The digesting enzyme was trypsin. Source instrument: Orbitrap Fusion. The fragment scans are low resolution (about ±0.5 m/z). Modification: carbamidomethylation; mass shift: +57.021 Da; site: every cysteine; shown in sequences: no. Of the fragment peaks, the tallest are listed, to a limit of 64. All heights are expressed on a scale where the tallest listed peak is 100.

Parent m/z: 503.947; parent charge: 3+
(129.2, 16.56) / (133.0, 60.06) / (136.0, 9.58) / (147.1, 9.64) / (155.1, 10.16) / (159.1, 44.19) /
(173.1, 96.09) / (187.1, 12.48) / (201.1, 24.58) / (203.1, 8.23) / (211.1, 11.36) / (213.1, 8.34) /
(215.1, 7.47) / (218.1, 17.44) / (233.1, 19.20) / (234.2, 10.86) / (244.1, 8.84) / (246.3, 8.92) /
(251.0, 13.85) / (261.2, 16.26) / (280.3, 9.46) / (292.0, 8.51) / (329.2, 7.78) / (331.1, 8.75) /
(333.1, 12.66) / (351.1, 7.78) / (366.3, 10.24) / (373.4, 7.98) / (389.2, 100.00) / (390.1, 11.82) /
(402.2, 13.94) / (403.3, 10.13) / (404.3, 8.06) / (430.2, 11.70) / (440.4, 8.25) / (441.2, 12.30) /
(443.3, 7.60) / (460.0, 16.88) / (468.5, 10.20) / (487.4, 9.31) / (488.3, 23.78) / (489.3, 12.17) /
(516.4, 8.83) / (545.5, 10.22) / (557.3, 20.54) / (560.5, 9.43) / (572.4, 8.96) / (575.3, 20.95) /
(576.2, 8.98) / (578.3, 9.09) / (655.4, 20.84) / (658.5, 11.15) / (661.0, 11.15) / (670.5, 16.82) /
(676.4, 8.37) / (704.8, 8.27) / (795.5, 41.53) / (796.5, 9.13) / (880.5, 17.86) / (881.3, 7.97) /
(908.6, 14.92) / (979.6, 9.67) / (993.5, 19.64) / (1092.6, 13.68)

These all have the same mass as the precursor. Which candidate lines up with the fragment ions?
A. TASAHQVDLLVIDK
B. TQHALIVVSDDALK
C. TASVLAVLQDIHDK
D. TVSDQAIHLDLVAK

Answer: D
The b and y ion matches total 7 for A, 5 for B, 4 for C and 14 for D.

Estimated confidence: high, 99%
Interpreted peaks:
m/z 129.2: y1-H2O
m/z 147.1: y1
m/z 159.1: y3++
m/z 173.1: a2
m/z 201.1: b2
m/z 218.1: y2
m/z 389.2: y7-H2O++
m/z 430.2: y4
m/z 545.5: y5 or y10-H2O++
m/z 655.4: y12++
m/z 658.5: y6
m/z 704.8: y13++
m/z 795.5: y7
m/z 796.5: y7 M+1
m/z 908.6: y8
m/z 979.6: y9